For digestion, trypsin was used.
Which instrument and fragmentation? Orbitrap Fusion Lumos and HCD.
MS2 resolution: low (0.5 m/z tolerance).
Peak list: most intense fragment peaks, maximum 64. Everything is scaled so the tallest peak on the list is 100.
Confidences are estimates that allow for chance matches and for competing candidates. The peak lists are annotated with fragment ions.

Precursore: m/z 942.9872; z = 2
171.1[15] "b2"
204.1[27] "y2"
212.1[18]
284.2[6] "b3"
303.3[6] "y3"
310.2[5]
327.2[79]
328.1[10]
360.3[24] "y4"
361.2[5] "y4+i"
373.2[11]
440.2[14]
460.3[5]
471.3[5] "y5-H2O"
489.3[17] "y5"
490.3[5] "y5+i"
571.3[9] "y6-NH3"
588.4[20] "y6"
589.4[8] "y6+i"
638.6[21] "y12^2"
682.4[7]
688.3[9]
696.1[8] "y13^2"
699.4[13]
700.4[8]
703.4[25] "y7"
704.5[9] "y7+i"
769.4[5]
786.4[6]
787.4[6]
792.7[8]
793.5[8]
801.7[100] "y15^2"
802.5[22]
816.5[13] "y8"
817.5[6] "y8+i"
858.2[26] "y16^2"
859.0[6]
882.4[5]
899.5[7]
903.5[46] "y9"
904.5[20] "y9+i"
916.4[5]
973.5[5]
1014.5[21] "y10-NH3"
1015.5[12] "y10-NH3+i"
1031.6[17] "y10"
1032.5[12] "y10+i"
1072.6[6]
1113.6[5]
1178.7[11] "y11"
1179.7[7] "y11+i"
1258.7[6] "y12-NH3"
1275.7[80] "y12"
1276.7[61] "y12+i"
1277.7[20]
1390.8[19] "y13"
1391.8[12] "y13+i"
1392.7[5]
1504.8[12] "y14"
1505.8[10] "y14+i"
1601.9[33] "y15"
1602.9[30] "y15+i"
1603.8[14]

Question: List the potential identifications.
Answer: GILPNDPFQSIDVEGVGK (secure)

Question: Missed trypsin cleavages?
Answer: No site was missed.

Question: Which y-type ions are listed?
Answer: y2, y3, y4, y5, y6, y7, y8, y9, y10, y11, y12, y13, y14, y15 and y16.

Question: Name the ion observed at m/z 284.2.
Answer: The ion b3 gives the peak at m/z 284.2; it corresponds to the first 3 residues (GIL), charge 1+.